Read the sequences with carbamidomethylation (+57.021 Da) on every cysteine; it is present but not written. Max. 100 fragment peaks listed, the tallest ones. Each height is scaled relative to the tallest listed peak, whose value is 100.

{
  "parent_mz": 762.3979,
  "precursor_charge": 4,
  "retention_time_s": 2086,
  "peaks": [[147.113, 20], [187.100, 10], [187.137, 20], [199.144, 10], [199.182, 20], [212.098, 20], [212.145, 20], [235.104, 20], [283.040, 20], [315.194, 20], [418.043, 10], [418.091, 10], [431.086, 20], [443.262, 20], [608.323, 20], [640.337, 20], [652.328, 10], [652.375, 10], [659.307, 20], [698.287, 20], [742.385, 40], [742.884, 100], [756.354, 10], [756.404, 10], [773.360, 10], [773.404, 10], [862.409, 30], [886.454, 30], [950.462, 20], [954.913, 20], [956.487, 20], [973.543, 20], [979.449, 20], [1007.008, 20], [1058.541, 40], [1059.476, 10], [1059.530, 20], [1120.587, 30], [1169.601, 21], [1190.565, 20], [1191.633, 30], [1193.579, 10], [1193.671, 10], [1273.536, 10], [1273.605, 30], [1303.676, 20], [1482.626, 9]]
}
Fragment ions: y1 (147.11), y8 (862.41), y10 (1058.54), y12 (1273.61), y14^2 (742.39), b9 (956.49), b12 (1303.68), b12^2 (652.33), b14-H2O^2 (773.40)
Assignment: CVAPSKELAYLAFLPLSQPVGFGTHESK (prob. 90%)
Modified residues: only the fixed ones | Chemical formula: C140H216N34O40S | Calculated monoisotopic mass: 3045.5634 Da | Mass error: -0.3 ppm | Matched intensity: 23% | Cleavages seen: 7 of 27 | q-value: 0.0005 | Neutral mass: 3045.562 Da | Stretches of unproven order: C1-A9, Y10-A12, F13-L14, P15-L16, S17-Q18, P19-V20, G21-S27

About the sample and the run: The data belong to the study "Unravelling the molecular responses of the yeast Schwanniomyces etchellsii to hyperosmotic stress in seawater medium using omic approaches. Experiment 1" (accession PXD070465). Experimental condition: organism: Schwanniomyces etchellsii; strain: CECT 11406; material: yeast cells. Digestion was done with trypsin. The data come from TripleTOF 6600+.